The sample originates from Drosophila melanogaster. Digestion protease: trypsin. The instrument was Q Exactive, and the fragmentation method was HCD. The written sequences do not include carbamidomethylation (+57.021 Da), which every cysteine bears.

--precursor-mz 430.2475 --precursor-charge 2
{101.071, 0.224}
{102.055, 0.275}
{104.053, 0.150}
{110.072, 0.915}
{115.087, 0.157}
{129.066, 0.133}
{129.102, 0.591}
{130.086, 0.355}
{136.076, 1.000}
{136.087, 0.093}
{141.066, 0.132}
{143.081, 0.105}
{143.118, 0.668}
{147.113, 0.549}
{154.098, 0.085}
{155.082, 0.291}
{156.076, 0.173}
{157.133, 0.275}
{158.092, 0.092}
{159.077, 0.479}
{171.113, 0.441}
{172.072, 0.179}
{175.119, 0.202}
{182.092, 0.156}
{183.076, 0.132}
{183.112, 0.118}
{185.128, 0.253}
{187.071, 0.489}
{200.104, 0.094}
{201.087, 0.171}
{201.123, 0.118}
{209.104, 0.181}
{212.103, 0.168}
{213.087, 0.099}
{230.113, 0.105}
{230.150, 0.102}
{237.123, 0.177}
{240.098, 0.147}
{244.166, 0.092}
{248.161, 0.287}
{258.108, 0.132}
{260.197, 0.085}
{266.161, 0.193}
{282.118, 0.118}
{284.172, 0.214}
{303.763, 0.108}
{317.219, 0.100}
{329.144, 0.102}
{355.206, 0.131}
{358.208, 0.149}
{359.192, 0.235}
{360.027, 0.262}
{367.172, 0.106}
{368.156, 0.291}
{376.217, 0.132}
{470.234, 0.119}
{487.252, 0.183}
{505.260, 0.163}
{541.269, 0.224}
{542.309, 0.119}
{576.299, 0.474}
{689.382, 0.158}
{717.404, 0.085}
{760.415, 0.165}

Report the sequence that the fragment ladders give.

At charge 2+, a precursor m/z of 430.2475 gives a neutral mass of 858.480 Da.

y ladder, starting at 19.018 for water plus a proton, read from the C-terminus:
y1 147.113: +128.095 = K
y2 248.161: +101.048 = T
y3 376.217: +128.056 = Q
y4 505.260: +129.043 = E
y5 576.299: +71.039 = A
y6 689.382: +113.083 = L/I
y7 760.415: +71.033 = A
Whole peptide (MH+) minus the last y ion: 99.07 = V

So the match is VALAEQTK, and its mass works out to 858.481 Da. Telling L from I takes more than these masses.

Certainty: 99%
Peak labels:
Imm-Q: 101.071
Imm-E: 102.055
y1-H2O: 129.102
y1-NH3: 130.086
a2: 143.118
y1: 147.113
b2: 171.113
y2-H2O: 230.150
y2: 248.161
int. AEQ: 329.144
y3-H2O: 358.208
y3-NH3: 359.192
y3: 376.217
y4-H2O: 487.252
y4: 505.260
y5: 576.299
y6: 689.382
y7: 760.415